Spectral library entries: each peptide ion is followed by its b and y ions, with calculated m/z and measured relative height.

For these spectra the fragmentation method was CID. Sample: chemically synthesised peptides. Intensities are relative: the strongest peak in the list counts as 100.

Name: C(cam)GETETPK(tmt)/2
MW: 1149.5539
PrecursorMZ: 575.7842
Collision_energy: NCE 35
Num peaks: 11
218.059 3 b2
347.102 17 b3
376.276 30 y1
448.150 10 b4
473.328 100 y2
495.769 1 y7^2
678.240 32 b6
703.419 16 y4
775.293 1 b7
804.466 19 y5
933.509 2 y6

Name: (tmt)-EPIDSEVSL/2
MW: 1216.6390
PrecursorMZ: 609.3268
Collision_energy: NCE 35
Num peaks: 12
219.134 31 y2
318.202 6 y3
359.213 8 b1
447.245 4 y4
456.266 2 b2
569.350 10 b3
649.304 4 y6
684.377 6 b4
771.409 6 b5
859.441 6 y8
900.451 50 b6
999.520 100 b7

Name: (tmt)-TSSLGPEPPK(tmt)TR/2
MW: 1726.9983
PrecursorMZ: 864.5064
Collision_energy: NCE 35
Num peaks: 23
331.218 3 b1
418.250 5 b2
505.282 16 b3
555.827 2 y8^2
612.369 2 y9^2
618.366 19 b4
675.387 22 b5
699.401 3 y11^2
726.927 4 b10^2
730.477 4 y4
772.440 2 b6
777.451 6 b11^2
827.530 100 y5
901.483 66 b7
956.573 2 y6
998.536 1 b8
1053.625 21 y7
1110.647 31 y8
1223.731 8 y9
1310.763 5 y10
1397.795 9 y11
1452.846 1 b10
1553.894 6 b11

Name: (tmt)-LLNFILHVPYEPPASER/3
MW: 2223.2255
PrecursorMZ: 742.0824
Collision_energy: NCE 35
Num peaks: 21
523.251 4 y9^2
540.842 58 b7^2
570.381 2 b3
572.785 2 y10^2
590.376 86 b8^2
638.903 1 b9^2
641.315 3 y11^2
656.336 17 y6
697.857 1 y12^2
717.450 7 b4
720.434 4 b10^2
785.379 13 y7
830.534 13 b5
917.527 1 b14^2
943.618 41 b6
948.442 2 y8
1025.564 2 b16^2
1045.495 100 y9
1080.677 3 b7
1144.563 6 y10
1179.745 4 b8

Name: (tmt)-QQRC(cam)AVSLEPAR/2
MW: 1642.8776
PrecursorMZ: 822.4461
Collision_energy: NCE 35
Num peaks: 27
343.209 50 y3
358.229 7 b1
472.251 5 y4
486.287 8 b2
530.282 10 b7^2
579.806 2 y10^2
585.336 5 y5
586.824 9 b8^2
642.388 13 b3
643.835 8 y11^2
651.345 35 b9^2
672.367 9 y6
699.872 15 b10^2
735.390 24 b11^2
771.436 7 y7
802.419 12 b4
842.473 7 y8
873.456 4 b5
972.525 9 b6
1002.504 17 y9
1059.557 5 b7
1158.605 1 y10
1172.641 11 b8
1286.663 2 y11
1301.683 100 b9
1398.736 1 b10
1469.773 22 b11